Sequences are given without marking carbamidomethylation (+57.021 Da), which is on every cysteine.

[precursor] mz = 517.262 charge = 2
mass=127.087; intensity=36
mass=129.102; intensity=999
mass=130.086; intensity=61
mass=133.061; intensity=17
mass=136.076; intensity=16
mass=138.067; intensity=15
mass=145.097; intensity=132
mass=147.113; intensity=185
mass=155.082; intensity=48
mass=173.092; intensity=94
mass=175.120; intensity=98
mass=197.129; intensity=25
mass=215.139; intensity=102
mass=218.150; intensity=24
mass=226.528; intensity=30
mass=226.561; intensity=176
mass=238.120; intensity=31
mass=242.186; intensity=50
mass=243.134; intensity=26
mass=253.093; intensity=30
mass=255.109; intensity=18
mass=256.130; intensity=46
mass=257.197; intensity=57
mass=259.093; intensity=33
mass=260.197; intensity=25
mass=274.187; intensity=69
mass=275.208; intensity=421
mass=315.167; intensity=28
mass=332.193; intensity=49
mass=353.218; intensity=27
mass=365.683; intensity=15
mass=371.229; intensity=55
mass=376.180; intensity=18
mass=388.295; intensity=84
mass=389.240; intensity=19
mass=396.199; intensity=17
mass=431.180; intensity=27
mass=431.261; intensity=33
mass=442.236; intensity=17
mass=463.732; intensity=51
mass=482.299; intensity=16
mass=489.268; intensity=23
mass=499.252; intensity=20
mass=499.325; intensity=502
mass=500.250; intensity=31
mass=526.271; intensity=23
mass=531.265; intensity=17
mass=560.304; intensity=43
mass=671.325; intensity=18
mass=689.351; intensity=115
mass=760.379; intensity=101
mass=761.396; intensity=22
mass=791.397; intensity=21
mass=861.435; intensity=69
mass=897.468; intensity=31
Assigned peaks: 129.102 (y1-H2O), 147.113 (y1), 145.097 (a2), 689.351 (y6), 760.379 (y7), 173.092 (b2), 861.435 (y8), 130.086 (y1-NH3), 332.193 (y3), 155.082 (b2-H2O), 256.130 (b3-H2O), 560.304 (y5), 431.261 (y4), 315.167 (y3-NH3), 431.180 (internal TAEE), 218.150 (y2)
Best match: ATTAEEVNAK
Reliability: 99%
Elemental formula: C42H72N12O18 | Explained intensity: 47% | Cleavages seen: 8 of 9 | Precursor neutral mass: 1032.509 Da

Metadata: The biological material was derived from Fervidobacterium changbaicum. Conditions of this sample: strain: CBS-1; genome: CP026721. For digestion, trypsin was used. The experiment used Orbitrap Exploris 480 as its mass spectrometer.